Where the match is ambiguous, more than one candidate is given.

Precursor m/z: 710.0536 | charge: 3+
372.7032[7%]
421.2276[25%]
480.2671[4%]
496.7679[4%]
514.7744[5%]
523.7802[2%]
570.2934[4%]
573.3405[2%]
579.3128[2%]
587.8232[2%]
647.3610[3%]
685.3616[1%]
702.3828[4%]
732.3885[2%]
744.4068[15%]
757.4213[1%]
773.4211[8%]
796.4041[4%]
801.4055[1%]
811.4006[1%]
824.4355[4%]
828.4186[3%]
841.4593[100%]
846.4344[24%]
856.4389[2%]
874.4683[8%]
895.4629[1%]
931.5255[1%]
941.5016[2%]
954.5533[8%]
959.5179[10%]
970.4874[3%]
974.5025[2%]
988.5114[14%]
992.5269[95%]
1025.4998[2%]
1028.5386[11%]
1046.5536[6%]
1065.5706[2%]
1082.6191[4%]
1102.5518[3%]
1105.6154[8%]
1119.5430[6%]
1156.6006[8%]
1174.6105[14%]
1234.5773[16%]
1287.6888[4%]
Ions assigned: 647.3610 is y5; 744.4068 is y6; 372.7032 is y6 2+; 841.4593 is y7; 421.2276 is y7 2+; 954.5533 is y8; 1082.6191 is y9; 732.3885 is b7; 846.4344 is b8; 959.5179 is b9; 480.2671 is b9 2+; 1046.5536 is b10; 523.7802 is b10 2+; 1174.6105 is b11; 1287.6888 is b12; 824.4355 is y7-NH3; 1065.5706 is y9-NH3; 828.4186 is b8-H2O; 941.5016 is b9-H2O; 1028.5386 is b10-H2O; 514.7744 is b10-H2O 2+; 1156.6006 is b11-H2O; 931.5255 is a9; 570.2934 is int(PPFDI)
Possible sequences:
1. TTVK[Carbamidomethyl]TSGNLSQIPPFDIPR [0.30]
2. [Carbamidomethyl]-TTVKTSGNLSQIPPFDIPR [0.05]
3. something else [0.65]
Too few site-determining ions to place the modification firmly.

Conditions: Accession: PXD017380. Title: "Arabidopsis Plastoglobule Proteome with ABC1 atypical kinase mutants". organism=Arabidopsis thaliana. Sample conditions: strain: Col-0; time: 2.5 weeks growth; medium: soil, 16 hour photoperiod. Enzyme used for proteolysis: trypsin. Acquisition instrument: Q Exactive.